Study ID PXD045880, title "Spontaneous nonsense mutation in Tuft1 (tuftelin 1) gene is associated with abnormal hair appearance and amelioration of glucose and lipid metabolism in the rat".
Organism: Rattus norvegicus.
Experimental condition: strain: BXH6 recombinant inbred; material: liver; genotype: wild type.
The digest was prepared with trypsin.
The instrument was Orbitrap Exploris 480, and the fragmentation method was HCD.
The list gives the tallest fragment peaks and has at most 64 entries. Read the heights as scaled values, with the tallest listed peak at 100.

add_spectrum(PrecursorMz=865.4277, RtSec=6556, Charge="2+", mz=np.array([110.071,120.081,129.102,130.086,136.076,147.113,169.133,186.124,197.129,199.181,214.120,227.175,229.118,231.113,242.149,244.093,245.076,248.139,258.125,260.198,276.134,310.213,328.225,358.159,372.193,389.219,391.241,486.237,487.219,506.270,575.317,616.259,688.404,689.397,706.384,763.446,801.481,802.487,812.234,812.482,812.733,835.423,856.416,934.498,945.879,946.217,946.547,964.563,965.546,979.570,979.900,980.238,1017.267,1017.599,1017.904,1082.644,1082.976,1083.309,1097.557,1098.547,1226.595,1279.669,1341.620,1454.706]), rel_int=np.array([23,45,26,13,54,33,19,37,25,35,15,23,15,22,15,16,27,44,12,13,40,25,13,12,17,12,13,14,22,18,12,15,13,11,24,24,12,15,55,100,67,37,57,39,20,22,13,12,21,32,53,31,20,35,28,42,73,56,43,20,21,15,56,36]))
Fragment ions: {"147.11": "y1", "260.20": "y2", "391.24": "y3", "506.27": "y4", "706.38": "y6", "835.42": "y7", "934.50": "y8", "1097.56": "y9", "1226.60": "y10", "1341.62": "y11", "1454.71": "y12", "276.13": "b2", "389.22": "b3", "129.10": "y1-H2O", "130.09": "y1-NH3", "258.13": "b2-H2O", "372.19": "b3-NH3", "486.24": "b4-H2O", "487.22": "b4-NH3", "616.26": "b5-NH3", "248.14": "a2", "856.42": "p-H2O^2+", "358.16": "int(IDE)", "120.08": "immonium F", "136.08": "immonium Y"}
Rank 1: QFIDEYVETVDMLK
Reliability: near certain
Alternative assignments: none in contention
Mods: none
Matched intensity: 39%
Cleavages seen: 11 of 13
Organism: Rattus norvegicus
Measured neutral mass: 1728.841 Da